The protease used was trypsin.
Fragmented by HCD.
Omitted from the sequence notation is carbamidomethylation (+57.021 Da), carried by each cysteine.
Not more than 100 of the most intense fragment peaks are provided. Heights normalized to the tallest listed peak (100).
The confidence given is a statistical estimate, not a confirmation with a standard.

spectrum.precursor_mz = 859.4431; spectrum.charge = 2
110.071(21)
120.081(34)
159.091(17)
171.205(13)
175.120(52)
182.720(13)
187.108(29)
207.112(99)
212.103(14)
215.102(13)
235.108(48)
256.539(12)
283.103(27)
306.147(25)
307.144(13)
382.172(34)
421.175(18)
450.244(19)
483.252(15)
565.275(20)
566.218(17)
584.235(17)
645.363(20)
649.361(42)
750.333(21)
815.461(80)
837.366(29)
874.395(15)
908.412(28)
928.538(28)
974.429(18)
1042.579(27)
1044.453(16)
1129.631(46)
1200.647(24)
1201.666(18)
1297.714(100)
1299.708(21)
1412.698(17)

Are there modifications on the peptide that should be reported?
No.

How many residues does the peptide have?
It has 16 residues.

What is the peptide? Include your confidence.
SFADPASNLGLEDIIR - 0.99

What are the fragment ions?
175.120: y_1
645.363: y_5
815.461: y_7
928.538: y_8
1042.579: y_9
1129.631: y_10
1200.647: y_11
1297.714: y_12
649.361: y_12²⁺
235.108: b_2
306.147: b_3
421.175: b_4
207.112: a_2
120.081: Imm-F

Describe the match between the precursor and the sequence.
From the calculated m/z, 859.4414, an error of +2.0 ppm follows.

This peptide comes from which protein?
Nuclear receptor corepressor 1 (Ncor1, Q60974), residues 2267 to 2282.

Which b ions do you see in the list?
b2, b3 and b4.